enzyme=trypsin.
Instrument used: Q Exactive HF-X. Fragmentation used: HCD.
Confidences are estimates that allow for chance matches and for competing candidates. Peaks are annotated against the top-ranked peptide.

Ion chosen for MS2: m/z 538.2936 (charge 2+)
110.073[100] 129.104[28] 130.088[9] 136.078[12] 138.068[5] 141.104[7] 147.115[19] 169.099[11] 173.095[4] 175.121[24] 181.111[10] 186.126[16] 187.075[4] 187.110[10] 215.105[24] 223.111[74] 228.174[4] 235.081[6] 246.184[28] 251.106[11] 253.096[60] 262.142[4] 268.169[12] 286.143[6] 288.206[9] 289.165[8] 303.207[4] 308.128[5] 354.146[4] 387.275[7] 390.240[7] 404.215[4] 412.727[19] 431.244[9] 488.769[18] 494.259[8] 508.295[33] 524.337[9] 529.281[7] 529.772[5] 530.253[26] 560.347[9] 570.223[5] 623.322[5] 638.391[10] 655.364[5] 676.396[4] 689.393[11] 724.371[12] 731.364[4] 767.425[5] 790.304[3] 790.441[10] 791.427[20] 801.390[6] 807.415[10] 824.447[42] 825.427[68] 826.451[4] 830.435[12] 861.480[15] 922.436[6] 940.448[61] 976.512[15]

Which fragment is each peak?
  129.10 y1-H2O
  130.09 y1-NH3
  147.12 y1
  187.11 a2
  215.11 b2
  262.14 y2
  286.14 b3
  390.24 y3
  431.24 y8++
  560.35 y5
  689.39 y6
  790.44 y7
  861.48 y8
  976.51 y9

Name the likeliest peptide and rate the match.
VDATEAVKDK 0.99

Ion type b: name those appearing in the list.
b2 and b3.

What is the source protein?
CsbD family protein (KII88_07710, A0AB35G0F8, Leuconostoc gelidum), residues 49 to 58; number of other genes with the same peptide: 1.